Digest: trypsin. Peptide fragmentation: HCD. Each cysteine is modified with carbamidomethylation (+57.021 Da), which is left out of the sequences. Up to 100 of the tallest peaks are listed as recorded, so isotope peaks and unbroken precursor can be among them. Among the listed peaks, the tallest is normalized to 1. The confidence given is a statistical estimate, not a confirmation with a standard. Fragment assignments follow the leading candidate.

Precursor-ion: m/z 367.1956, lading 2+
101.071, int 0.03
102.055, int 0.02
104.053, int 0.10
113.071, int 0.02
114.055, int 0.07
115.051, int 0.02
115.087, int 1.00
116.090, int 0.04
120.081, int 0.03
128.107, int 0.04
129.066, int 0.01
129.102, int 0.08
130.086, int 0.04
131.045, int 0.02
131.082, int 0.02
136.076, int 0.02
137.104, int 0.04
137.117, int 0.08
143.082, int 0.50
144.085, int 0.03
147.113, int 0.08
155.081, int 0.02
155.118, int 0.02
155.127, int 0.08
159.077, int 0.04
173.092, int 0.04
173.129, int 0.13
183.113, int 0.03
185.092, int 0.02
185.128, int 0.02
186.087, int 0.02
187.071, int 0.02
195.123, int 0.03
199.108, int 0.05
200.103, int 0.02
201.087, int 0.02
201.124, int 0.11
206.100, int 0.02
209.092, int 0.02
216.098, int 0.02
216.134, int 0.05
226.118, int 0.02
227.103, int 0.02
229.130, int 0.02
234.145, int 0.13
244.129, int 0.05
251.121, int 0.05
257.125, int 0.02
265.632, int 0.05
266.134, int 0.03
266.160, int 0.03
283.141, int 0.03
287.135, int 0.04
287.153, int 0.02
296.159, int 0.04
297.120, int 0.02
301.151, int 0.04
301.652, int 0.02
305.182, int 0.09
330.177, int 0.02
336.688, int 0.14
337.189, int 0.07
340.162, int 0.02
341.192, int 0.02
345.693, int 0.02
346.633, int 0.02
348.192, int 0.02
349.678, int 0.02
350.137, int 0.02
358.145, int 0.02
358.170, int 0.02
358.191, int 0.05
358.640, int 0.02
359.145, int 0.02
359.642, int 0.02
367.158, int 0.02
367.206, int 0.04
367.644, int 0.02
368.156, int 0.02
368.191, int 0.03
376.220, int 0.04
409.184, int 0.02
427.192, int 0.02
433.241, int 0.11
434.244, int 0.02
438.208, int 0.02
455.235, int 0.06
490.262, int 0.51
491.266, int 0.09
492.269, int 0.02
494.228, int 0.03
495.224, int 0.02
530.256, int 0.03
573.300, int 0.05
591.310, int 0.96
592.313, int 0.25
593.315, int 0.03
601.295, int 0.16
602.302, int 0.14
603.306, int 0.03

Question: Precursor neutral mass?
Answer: 732.377 Da, found by subtracting 1.00728 from the m/z and multiplying the difference by 2.

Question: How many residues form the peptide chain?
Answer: Residue count: 8.

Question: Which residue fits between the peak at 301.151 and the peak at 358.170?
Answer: The match is glycine (G): gap 57.019, residue mass 57.021.

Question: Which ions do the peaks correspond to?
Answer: 147.113 y1 +K; 234.145 y2 +S; 305.182 y3 +A; 376.220 y4 +A; 433.241 y5 +G; 490.262 y6 +G; 591.310 y7 +T; 296.159 y7²⁺; 143.082 b1 +[+43.0058]-V; 244.129 b2 +T; 301.151 b3 +G; 358.170 b4 +G; 129.102 y1-H2O; 130.086 y1-NH3; 573.300 y7-H2O; 287.153 y7-H2O²⁺; 226.118 b2-H2O; 283.141 b3-H2O; 340.162 b4-H2O; 115.087 a1; 216.134 a2; 330.177 a4; 358.191 prec-H2O²⁺; 101.071 int. GA-CO; 115.051 int. GG; 129.066 int. GA; 131.082 int. TG-CO; 159.077 int. TG; 186.087 int. GGA; 200.103 int. GAA; 216.098 int. TGG; 257.125 int. GGAA; 287.135 int. TGGA; 116.090 a1 isotope; 144.085 b1 isotope; 434.244 y5 isotope; 491.266 y6 isotope; 492.269 y6 2nd isotope; 592.313 y7 isotope; 593.315 y7 2nd isotope

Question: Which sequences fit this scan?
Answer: [+43.0058]-VTGGAASK [99%]

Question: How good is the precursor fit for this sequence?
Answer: The calculated value is m/z 367.1956, and the resulting error is 0.0 ppm.

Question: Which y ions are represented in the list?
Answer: y1, y2, y3, y4, y5, y6 and y7.